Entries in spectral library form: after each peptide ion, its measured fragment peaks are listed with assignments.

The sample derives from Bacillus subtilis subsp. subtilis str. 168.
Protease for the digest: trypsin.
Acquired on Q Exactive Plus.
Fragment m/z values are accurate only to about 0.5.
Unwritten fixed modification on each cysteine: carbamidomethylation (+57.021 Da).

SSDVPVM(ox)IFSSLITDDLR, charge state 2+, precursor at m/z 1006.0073
288.33 / 4 [y2]
344.26 / 3
361.26 / 3 [a4]
389.17 / 4 [b4]
403.34 / 5 [y3]
518.43 / 3 [y4]
604.16 / 6
619.37 / 24 [y5]
620.40 / 6 [y5 isotope]
714.02 / 4 [y12++]
732.47 / 20 [y6 or b7]
733.50 / 3
780.16 / 5
781.35 / 3
803.00 / 5 [y14-H2O++]
812.13 / 100 [y14++]
813.29 / 4
845.40 / 14 [b8 or y7]
846.48 / 4
861.66 / 19 [y15++]
873.38 / 3
932.54 / 14 [y8]
933.68 / 3 [y8 isotope]
974.32 / 8 [b9-H2O]
1019.57 / 6 [y9]
1166.60 / 28 [y10 or b11]
1167.61 / 12
1261.54 / 3
1279.62 / 14 [y11 or b12]
1280.69 / 6
1374.73 / 5 [b13-H2O]
1392.57 / 11 [b13]
1393.78 / 7
1426.66 / 10 [y12]
1427.78 / 6 [y12 isotope]
1493.70 / 3 [b14]
1608.36 / 3
1622.83 / 57 [y14]
1623.88 / 33 [y14 isotope]
1723.70 / 4 [b16]
Confidence: 99%

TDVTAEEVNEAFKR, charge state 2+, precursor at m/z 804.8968
450.39 / 19 [y3]
499.35 / 27
521.48 / 31 [y4]
561.44 / 12 [y9++]
597.01 / 29 [y10++]
618.35 / 12
633.45 / 24 [y5-NH3]
634.34 / 17
638.81 / 21
647.57 / 86 [y11++]
650.57 / 12 [y5]
688.24 / 13
696.89 / 81 [y12++]
697.55 / 48
703.94 / 32
746.14 / 17
747.50 / 14 [y6-NH3]
754.76 / 12 [y13++]
764.46 / 90 [y6]
765.58 / 24 [y6 isotope]
845.79 / 13
863.55 / 77 [y7]
864.55 / 27 [y7 isotope]
919.42 / 38
943.17 / 28
966.65 / 14
974.60 / 13 [y8-H2O]
975.71 / 16
990.36 / 40
991.07 / 19
992.64 / 99 [y8]
993.72 / 26 [y8 isotope]
1104.90 / 13
1110.67 / 18
1121.68 / 100 [y9]
1122.68 / 32 [y9 isotope]
1192.72 / 40 [y10]
1193.68 / 24 [y10 isotope]
1293.63 / 33 [y11]
1294.68 / 19 [y11 isotope]
Confidence: 99%